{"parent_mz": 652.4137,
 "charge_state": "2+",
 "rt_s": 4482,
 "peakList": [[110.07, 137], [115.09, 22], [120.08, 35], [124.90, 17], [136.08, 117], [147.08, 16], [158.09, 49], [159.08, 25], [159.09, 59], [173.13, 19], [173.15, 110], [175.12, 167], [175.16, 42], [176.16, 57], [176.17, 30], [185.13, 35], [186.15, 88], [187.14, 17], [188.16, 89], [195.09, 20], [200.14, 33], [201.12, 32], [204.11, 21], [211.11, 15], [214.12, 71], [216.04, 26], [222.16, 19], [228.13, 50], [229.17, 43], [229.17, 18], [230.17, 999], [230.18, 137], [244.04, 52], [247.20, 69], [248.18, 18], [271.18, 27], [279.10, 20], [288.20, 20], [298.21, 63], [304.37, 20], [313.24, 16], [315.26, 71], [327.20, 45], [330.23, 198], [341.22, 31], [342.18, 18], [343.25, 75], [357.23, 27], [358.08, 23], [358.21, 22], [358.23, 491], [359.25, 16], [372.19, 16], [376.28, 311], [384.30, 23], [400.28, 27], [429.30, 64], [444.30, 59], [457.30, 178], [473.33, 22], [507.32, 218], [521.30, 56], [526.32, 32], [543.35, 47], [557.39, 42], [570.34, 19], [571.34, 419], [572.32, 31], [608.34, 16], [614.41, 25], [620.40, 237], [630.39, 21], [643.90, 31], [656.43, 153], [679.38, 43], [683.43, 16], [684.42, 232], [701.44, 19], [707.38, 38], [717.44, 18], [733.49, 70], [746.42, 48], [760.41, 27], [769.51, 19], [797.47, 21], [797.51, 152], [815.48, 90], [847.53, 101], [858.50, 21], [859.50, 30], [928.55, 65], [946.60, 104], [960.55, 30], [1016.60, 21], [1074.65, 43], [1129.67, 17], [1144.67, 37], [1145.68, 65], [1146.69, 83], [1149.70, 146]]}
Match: (tmt)-QVNILMK(tmt), 99%
Mods: a TMT 6/10/11-plex tag on the N-terminus and a TMT 6/10/11-plex tag on K7; Precursor error: +2.2 ppm; Share of listed intensity explained: 55%; Bonds covered: 6 of 6; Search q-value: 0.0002; Protein match: Exocyst complex component 1 (EXOC1, Q9NV70); Observed mass: 1302.813 Da
Peak labels: 376.28 is y(1); 507.32 is y(2); 620.40 is y(3); 733.49 is y(4); 847.53 is y(5); 946.60 is y(6); 358.23 is b(1); 457.30 is b(2); 571.34 is b(3); 684.42 is b(4); 797.51 is b(5); 928.55 is b(6); 359.25 is y(1)-NH3; 330.23 is a(1); 429.30 is a(2); 543.35 is a(3); 656.43 is a(4); 769.51 is a(5); 643.90 is precursor-NH3++; 327.20 is internal VNI; 341.22 is internal NIL; 230.17 is tag ion

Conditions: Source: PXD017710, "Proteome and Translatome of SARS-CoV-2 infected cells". The sample was prepared from Homo sapiens. Methanol/chloroform precipitation, urea lysis, LysC/trypsin digestion, C18 SepPak desalting, TMT labelling, pooling, high-pH reversed-phase fractionation (8 fractions); Q Exactive HF. The proteins were cleaved with trypsin. Mass spectrometer: Q Exactive HF. Fragmentation method: HCD.